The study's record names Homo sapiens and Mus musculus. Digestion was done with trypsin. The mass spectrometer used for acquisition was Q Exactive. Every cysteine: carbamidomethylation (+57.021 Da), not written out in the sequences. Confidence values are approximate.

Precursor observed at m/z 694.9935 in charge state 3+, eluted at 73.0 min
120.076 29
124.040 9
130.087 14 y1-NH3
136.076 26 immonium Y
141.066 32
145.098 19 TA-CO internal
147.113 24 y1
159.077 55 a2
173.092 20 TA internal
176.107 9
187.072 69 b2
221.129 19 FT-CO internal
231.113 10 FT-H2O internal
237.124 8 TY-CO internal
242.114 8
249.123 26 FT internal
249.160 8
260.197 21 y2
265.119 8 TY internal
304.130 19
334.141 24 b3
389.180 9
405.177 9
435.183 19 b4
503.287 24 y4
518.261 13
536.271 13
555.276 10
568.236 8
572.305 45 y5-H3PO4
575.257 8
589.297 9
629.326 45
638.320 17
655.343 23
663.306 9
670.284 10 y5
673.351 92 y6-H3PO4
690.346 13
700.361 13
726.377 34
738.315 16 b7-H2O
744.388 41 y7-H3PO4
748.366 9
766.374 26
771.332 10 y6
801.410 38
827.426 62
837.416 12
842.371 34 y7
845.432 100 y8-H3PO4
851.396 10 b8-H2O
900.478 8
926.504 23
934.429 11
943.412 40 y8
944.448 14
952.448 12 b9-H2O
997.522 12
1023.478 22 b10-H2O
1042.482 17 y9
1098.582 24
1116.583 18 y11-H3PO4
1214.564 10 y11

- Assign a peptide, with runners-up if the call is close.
  GEFTGTYITAVTATS[Phospho]NEIK, 0.98

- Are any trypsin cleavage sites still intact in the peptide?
  Count: 0.

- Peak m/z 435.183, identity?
  The m/z 435.183 peak is b4, meaning the first 4 residues (GEFT), charge 1+.

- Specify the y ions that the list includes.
  y1, y2, y4, y5, y6, y7, y8, y9 and y11.